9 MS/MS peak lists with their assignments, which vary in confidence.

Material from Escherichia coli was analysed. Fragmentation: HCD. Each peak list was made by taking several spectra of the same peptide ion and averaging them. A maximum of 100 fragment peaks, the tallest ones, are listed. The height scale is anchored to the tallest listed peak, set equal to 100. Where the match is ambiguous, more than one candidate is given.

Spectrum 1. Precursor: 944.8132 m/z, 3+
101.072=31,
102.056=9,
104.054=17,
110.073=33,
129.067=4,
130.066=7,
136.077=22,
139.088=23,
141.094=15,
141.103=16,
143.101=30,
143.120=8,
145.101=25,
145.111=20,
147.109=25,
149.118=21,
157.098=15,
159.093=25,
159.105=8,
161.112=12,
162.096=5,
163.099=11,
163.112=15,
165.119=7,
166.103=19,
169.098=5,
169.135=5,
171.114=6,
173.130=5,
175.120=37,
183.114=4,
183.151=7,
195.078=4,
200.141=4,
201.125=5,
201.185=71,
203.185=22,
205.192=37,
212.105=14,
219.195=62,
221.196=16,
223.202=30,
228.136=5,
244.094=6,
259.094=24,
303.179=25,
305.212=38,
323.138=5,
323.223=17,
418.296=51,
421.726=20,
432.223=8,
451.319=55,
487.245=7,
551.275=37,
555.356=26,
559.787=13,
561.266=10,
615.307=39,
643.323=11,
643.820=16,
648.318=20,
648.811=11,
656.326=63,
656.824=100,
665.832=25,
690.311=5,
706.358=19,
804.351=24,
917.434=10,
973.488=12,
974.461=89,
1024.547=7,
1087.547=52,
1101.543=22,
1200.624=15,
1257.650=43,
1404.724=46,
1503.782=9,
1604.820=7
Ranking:
#1 [iTRAQ8plex]-IHNGDMQQTVFGILGINEEEQR	almost certain
Peak identities: 101.072: imm(Q), 102.056: imm(E), 104.054: imm(M), 110.073: imm(H), 175.120: y(1), 303.179: y(2), 305.212: cleaved tag, 418.296: b(1), 432.223: y(3), 555.356: b(2), 561.266: y(4), 656.326: b(9)-H2O++, 656.824: b(9)-NH3++, 690.311: y(5), 706.358: b(10)-NH3++, 804.351: y(6), 917.434: y(7), 974.461: y(8), 1087.547: y(9), 1200.624: y(10), 1257.650: y(11), 1404.724: y(12), 1503.782: y(13), 1604.820: y(14)

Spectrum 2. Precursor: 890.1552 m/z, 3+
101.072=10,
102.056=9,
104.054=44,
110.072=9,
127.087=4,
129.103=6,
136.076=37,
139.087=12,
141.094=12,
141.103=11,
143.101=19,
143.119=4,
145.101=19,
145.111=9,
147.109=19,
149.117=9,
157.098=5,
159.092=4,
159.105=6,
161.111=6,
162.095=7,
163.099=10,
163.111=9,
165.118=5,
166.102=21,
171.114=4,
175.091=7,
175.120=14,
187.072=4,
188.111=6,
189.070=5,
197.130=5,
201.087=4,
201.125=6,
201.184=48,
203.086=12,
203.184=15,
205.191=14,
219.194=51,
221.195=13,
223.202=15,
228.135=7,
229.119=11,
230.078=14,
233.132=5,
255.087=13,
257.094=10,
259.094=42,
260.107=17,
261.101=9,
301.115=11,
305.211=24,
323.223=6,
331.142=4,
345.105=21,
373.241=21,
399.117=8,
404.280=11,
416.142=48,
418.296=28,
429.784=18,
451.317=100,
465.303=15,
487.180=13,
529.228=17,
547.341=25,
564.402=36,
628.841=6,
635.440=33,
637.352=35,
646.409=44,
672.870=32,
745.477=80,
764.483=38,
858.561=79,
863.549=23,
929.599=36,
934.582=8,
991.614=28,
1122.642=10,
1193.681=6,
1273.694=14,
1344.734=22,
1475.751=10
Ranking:
#1 [iTRAQ8plex]-IEVVIANN[Deamidated]DAMAMGAVEALK[iTRAQ8plex]	about even
#2 [iTRAQ8plex]-IEVVIAN[Deamidated]NDAMAMGAVEALK[iTRAQ8plex]	less likely
Localization is not certain.
Peak identities for the leading candidate: 102.056: imm(E), 104.054: imm(M), 143.119: AV-CO internal, 171.114: AV internal, 175.091: AM-CO internal, 187.072: DA internal, 189.070: MG internal, 201.087: EA internal, 201.125: EV-CO internal, 203.086: AM internal, 228.135: GAV internal, 229.119: EV internal, 230.078: NN[Deamidated] internal, 260.107: AMG internal, 301.115: ANN[Deamidated] internal, 305.211: cleaved tag, 331.142: AMGA internal, 345.105: NN[Deamidated]D internal, 416.142: ANN[Deamidated]D internal, 418.296: b(1), 451.317: y(1), 547.341: b(2), 564.402: y(2), 635.440: y(3), 646.409: b(3), 745.477: b(4), 764.483: y(4), 858.561: b(5), 863.549: y(5), 929.599: b(6), 934.582: y(6), 991.614: y(7), 1122.642: y(8), 1193.681: y(9), 1273.694: b(9), 1344.734: b(10)

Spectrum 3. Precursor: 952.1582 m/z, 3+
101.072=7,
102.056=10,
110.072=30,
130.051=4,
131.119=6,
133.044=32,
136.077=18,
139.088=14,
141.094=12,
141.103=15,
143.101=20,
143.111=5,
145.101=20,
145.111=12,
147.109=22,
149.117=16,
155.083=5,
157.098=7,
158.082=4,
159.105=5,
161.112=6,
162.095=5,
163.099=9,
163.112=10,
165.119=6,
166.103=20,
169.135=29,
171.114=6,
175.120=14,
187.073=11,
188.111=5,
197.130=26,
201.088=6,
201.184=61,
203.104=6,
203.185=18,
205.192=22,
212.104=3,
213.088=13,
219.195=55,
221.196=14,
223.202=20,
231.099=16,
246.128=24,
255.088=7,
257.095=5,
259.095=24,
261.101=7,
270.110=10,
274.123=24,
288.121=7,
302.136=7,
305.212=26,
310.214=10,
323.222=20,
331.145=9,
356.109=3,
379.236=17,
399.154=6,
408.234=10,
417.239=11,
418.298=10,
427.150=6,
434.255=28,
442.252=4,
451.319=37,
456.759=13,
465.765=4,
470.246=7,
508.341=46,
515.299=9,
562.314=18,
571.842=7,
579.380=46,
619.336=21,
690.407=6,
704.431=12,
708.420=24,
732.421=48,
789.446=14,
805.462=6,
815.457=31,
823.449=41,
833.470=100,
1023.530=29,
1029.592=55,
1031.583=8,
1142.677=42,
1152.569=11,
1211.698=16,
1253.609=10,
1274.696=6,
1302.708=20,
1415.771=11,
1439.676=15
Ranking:
#1 [iTRAQ8plex]-EQGLTPVLC[Carbamidomethyl]IGETEAEN[Deamidated]EAGK[iTRAQ8plex]	almost certain
Peak identities: 101.072: imm(Q), 102.056: imm(E), 133.044: imm(C(cam)), 270.110: GET-H2O internal, 288.121: GET internal, 302.136: TEA internal, 305.212: cleaved tag, 310.214: PVL internal, 331.145: C[Carbamidomethyl]IG internal, 434.255: b(1), 451.319: y(1), 470.246: PVLC[Carbamidomethyl] internal, 508.341: y(2), 562.314: b(2), 579.380: y(3), 619.336: b(3), 690.407: y(4)-H2O, 704.431: a(4), 708.420: y(4), 732.421: b(4), 805.462: a(5), 815.457: b(5)-H2O, 823.449: y(5), 833.470: b(5), 1023.530: y(7), 1029.592: b(7), 1142.677: b(8), 1152.569: y(8), 1253.609: y(9), 1274.696: a(9), 1302.708: b(9), 1415.771: b(10), 1439.676: y(11)

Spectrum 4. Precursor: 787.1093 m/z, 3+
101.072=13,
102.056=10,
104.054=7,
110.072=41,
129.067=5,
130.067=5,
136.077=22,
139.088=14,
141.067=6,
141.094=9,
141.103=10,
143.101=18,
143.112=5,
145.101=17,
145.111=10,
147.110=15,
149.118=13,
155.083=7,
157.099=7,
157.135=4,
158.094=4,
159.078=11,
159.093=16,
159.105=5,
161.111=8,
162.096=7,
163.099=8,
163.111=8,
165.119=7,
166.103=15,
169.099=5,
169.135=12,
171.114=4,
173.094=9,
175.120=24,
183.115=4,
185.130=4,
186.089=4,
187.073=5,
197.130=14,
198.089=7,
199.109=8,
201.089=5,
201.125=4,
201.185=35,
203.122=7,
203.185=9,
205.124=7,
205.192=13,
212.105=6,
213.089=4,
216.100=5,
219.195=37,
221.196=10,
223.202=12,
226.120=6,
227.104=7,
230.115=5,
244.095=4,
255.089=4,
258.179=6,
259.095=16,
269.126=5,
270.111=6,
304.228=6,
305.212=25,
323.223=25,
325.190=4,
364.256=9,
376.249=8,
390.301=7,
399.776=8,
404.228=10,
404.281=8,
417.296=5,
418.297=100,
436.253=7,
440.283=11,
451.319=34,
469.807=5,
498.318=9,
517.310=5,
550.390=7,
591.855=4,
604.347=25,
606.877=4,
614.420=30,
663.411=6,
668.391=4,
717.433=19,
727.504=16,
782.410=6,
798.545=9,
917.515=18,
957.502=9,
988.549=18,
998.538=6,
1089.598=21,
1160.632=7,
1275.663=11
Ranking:
#1 [iTRAQ8plex]-IPVIAGTGAN[Deamidated]ATAEAISLTQR	almost certain
Peak identities: 101.072: imm(Q), 102.056: imm(E), 158.094: y(1)-NH3, 175.120: y(1), 198.089: GTG-H2O internal, 212.105: AGT-H2O internal, 216.100: GTG internal, 230.115: AGT internal, 244.095: GAN[Deamidated] internal, 305.212: cleaved tag, 390.301: a(1), 404.228: y(3), 418.297: b(1), 517.310: y(4), 604.347: y(5), 614.420: b(3), 717.433: y(6), 727.504: b(4), 798.545: b(5), 917.515: y(8), 988.549: y(9), 1089.598: y(10), 1160.632: y(11), 1275.663: y(12)

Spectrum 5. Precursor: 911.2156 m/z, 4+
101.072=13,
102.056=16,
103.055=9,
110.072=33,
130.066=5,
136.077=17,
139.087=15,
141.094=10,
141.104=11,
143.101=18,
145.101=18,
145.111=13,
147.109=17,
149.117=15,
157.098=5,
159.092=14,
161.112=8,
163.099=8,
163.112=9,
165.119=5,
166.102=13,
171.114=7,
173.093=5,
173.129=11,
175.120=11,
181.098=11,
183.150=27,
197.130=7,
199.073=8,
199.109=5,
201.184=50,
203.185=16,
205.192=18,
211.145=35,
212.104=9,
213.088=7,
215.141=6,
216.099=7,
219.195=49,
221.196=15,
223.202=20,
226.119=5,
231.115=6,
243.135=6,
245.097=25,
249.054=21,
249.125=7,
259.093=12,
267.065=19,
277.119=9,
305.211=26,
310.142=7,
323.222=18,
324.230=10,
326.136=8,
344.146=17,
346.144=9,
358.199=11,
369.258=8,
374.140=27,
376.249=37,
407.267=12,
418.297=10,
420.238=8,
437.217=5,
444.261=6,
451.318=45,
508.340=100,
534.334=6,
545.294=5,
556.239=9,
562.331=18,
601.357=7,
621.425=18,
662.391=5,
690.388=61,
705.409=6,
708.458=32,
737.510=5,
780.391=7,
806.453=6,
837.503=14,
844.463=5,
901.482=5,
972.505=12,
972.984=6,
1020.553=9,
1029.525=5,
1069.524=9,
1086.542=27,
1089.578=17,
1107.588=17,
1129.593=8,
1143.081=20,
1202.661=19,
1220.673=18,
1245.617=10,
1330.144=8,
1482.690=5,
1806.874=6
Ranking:
#1 [iTRAQ8plex]-AWQPGGAGTDFLTEAHLDLPM[Oxidation]EFESIGK[iTRAQ8plex]	almost certain
Peak identities: 101.072: imm(Q), 102.056: imm(E), 110.072: imm(H), 159.092: imm(W), 212.104: PGG internal, 305.211: cleaved tag, 374.140: PM[Oxidation]E internal, 376.249: b(1), 437.217: AHLD internal, 451.318: y(1), 508.340: y(2), 534.334: a(2), 562.331: b(2), 621.425: y(3), 662.391: a(3), 690.388: b(3), 708.458: y(4), 837.503: y(5), 844.463: b(5), 901.482: b(6), 1086.542: b(18)++, 1143.081: b(19)++, 1245.617: b(10)

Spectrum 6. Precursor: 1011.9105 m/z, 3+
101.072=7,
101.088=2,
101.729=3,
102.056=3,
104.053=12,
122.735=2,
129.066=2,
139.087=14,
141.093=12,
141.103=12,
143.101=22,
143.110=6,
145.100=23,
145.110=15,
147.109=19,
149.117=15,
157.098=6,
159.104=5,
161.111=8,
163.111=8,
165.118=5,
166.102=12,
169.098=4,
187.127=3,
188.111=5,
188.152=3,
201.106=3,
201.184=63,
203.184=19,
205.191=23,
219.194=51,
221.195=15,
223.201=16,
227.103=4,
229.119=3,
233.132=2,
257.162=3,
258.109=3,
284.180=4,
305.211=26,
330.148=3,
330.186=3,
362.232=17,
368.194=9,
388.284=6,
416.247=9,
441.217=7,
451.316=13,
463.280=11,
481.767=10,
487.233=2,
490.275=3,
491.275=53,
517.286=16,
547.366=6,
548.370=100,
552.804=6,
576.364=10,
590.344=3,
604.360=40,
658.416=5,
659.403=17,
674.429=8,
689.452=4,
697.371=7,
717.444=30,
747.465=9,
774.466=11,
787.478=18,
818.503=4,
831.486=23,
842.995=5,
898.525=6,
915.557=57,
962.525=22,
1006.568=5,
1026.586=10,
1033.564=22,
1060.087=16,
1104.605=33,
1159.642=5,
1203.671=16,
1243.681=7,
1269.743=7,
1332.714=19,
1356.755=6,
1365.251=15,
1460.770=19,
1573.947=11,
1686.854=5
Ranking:
#1 [iTRAQ8plex]-GEILGGMAAVEQPEK[iTRAQ8plex]PAAQPK[iTRAQ8plex]	almost certain
Peak identities: 101.072: imm(Q), 102.056: imm(E), 104.053: imm(M), 141.103: PA-CO internal, 169.098: PA internal, 227.103: PE internal, 229.119: VE internal, 258.109: EQ internal, 305.211: cleaved tag, 362.232: b(1), 368.194: PAAQ internal, 451.316: y(1), 463.280: a(2), 491.275: b(2), 548.370: y(2), 576.364: a(3), 604.360: b(3), 658.416: y(3)-H2O, 659.403: y(3)-NH3, 674.429: y(7)++, 689.452: a(4), 717.444: b(4), 747.465: y(4), 774.466: b(5), 787.478: y(9)++, 818.503: y(5), 831.486: b(6), 842.995: y(10)-NH3++, 898.525: y(6)-NH3, 915.557: y(6), 962.525: b(7), 1033.564: b(8), 1060.087: b(15)++, 1104.605: b(9), 1203.671: b(10), 1243.681: b(19)++, 1332.714: b(11), 1460.770: b(12), 1573.947: y(9), 1686.854: b(14)

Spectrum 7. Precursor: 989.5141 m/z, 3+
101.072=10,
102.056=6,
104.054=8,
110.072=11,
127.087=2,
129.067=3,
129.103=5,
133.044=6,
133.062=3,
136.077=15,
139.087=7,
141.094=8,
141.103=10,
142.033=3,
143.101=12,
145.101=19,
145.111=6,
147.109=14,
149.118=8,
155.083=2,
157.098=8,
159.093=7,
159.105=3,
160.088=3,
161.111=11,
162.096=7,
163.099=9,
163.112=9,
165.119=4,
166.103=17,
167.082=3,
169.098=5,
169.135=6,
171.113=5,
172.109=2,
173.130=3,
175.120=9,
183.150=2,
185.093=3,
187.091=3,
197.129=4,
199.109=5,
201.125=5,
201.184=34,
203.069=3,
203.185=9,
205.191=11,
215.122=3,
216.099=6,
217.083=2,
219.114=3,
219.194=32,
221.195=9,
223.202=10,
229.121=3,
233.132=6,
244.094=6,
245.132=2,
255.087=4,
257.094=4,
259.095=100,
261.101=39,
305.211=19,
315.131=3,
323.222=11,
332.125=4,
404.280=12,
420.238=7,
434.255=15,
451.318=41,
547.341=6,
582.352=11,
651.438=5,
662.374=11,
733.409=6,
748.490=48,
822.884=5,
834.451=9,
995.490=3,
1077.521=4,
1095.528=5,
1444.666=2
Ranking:
#1 [iTRAQ8plex]-EIDATC[Carbamidomethyl]TFSN[Deamidated]QAFDSLIPSLK[iTRAQ8plex]	almost certain
Peak identities: 101.072: imm(Q), 102.056: imm(E), 133.044: imm(C(cam)), 305.211: cleaved tag, 434.255: b(1), 451.318: y(1), 547.341: b(2), 651.438: y(3), 662.374: b(3), 733.409: b(4), 748.490: y(4), 834.451: b(5), 1077.521: b(7)-H2O, 1095.528: b(7), 1444.666: b(10)

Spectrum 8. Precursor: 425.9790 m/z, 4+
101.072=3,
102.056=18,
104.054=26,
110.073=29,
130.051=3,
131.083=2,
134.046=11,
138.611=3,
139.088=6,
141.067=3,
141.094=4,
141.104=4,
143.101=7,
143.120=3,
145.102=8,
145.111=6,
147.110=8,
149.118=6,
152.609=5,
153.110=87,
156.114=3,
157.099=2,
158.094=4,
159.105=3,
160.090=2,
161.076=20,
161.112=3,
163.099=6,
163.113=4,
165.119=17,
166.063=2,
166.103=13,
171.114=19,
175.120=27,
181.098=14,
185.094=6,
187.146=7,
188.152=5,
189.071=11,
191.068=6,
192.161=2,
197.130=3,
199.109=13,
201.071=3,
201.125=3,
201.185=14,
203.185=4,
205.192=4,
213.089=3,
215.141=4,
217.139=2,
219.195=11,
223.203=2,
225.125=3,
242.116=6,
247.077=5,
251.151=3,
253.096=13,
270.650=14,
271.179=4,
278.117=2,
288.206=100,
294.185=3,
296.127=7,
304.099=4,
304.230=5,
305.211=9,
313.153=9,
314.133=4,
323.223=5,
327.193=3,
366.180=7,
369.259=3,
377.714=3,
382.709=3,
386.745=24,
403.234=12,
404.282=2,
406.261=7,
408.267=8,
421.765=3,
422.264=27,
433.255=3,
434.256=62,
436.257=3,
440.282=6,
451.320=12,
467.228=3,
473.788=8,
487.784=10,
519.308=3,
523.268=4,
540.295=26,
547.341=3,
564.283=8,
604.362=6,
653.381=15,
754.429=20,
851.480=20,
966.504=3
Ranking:
#1 [iTRAQ8plex]-ELGMDPTIHDIR	almost certain
Peak identities: 102.056: imm(E), 104.054: imm(M), 110.073: imm(H), 158.094: y(1)-NH3, 175.120: y(1), 270.650: y(4)++, 271.179: y(2)-NH3, 288.206: y(2), 296.127: DPT-H2O internal, 304.099: GMD internal, 305.211: cleaved tag, 314.133: DPT internal, 327.193: y(5)++, 366.180: IHD internal, 377.714: y(6)++, 403.234: y(3), 406.261: a(1), 434.256: b(1), 467.228: TIHD internal, 523.268: y(4)-NH3, 540.295: y(4), 547.341: b(2), 564.283: PTIHD internal, 604.362: b(3), 653.381: y(5), 754.429: y(6), 851.480: y(7), 966.504: y(8)

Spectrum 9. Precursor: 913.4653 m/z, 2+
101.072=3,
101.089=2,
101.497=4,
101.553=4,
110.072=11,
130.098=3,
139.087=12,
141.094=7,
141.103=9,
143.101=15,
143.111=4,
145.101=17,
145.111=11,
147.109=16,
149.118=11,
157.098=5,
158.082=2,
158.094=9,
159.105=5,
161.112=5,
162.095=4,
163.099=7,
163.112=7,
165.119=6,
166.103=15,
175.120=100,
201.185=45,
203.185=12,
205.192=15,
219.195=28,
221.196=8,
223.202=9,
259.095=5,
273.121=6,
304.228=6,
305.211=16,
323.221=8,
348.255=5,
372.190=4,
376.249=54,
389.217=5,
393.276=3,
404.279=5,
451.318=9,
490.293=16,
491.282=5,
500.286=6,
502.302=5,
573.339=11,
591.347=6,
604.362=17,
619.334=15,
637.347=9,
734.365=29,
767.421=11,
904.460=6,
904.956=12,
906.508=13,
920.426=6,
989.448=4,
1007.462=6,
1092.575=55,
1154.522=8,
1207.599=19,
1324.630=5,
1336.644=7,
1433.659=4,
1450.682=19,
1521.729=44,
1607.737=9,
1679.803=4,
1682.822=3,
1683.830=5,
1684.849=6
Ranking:
#1 [iTRAQ8plex]-ANEN[Deamidated]GESFVALVDR	almost certain
Peak identities: 158.094: y(1)-NH3, 175.120: y(1), 273.121: y(2)-NH3, 305.211: cleaved tag, 348.255: a(1), 372.190: y(3)-NH3, 376.249: b(1), 389.217: y(3), 490.293: b(2), 502.302: y(4), 573.339: y(5), 591.347: a(3), 619.334: b(3), 734.365: b(4), 904.460: parent-H2O++, 904.956: parent-NH3++, 906.508: y(8), 920.426: b(6), 989.448: b(7)-H2O, 1007.462: b(7), 1092.575: y(10), 1154.522: b(8), 1207.599: y(11), 1324.630: b(10), 1336.644: y(12), 1433.659: y(13)-NH3, 1450.682: y(13)